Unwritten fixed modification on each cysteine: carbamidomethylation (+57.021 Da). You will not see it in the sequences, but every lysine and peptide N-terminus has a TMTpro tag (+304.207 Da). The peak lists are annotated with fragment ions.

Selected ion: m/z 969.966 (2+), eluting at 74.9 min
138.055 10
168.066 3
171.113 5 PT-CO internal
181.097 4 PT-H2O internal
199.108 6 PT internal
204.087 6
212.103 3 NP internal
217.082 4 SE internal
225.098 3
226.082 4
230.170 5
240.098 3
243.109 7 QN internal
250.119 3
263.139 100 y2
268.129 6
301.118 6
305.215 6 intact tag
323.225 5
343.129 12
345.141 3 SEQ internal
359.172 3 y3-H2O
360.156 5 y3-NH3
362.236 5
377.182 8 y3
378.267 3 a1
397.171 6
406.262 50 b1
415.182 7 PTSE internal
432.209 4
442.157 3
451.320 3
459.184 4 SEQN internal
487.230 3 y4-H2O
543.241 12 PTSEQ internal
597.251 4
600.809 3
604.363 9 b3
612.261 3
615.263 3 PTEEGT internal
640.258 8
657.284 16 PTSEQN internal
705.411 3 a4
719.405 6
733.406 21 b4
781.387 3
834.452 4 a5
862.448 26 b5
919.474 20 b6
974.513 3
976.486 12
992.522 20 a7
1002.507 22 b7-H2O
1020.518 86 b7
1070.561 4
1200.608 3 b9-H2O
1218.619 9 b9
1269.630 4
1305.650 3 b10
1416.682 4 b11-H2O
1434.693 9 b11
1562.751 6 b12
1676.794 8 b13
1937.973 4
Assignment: TPTEEGTPTSEQNPF (prob. 99%)
Molecular formula: C77[13C]7H128N18[15N]2O32; Monoisotopic mass: 1937.9179 Da; Intensity explained: 78%; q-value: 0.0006; Observed mass: 1937.917 Da; Peptide ends: one end was not made by the enzyme

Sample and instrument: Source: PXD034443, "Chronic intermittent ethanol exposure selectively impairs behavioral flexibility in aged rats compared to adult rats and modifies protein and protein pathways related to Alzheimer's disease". The sample was obtained from Rattus norvegicus. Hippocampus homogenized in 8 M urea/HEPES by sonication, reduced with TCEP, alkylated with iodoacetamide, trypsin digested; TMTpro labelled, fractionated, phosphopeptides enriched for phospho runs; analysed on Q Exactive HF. Sample details: material: hippocampus; time: young adult (8 weeks old at start); tmt mix: ethanol gavage and water gavage rats; fraction: 5. Cleavage enzyme: trypsin. Recorded on Q Exactive HF.